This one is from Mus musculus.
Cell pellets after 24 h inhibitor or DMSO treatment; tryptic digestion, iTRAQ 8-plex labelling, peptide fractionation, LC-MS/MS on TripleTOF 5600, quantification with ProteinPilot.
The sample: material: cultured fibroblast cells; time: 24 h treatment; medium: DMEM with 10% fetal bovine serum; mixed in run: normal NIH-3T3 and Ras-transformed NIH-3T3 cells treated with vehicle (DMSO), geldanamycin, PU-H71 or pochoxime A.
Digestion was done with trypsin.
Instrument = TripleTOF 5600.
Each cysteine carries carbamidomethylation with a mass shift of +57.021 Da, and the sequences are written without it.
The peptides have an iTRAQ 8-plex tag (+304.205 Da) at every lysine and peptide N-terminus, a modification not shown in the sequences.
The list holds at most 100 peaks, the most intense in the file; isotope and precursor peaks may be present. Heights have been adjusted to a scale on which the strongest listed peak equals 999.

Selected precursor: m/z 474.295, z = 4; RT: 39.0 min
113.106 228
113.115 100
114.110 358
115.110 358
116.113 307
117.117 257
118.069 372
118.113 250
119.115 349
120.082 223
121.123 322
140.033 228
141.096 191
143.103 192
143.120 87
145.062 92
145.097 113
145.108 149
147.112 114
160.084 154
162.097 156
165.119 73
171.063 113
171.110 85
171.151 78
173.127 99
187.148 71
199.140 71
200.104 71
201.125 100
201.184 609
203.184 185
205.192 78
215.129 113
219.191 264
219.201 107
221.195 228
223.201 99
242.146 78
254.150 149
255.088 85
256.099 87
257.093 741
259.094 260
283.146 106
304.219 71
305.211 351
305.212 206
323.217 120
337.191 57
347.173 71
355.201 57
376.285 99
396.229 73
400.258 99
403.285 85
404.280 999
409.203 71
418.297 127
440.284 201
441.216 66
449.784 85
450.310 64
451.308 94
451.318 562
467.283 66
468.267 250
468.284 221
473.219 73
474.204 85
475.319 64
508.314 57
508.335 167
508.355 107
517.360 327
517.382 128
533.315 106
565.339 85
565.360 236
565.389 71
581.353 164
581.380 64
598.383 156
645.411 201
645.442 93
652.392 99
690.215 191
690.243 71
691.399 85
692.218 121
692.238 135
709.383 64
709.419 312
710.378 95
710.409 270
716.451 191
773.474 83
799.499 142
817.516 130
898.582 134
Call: VLQATVVAVGSGGK [confident, 99%]
Modifications: only the fixed ones | Calculated mass: 1893.1509 Da | Share of listed intensity explained: 39% | Bonds covered: 10 of 13
What each peak is:
404.280: b1
451.318: y1
114.110: reporter
115.110: reporter
119.115: reporter
517.360: b2
121.123: reporter
709.419: y5
116.113: reporter
117.117: reporter
118.113: reporter
565.360: y3
113.106: reporter
305.212: whole tag
645.411: b3
716.451: b4
508.335: y2
581.353: y10-NH3++
799.499: b5-H2O
898.582: b6-H2O
817.516: b5
113.115: reporter
376.285: a1
652.392: y4
691.399: y5-H2O
396.229: y6-NH3++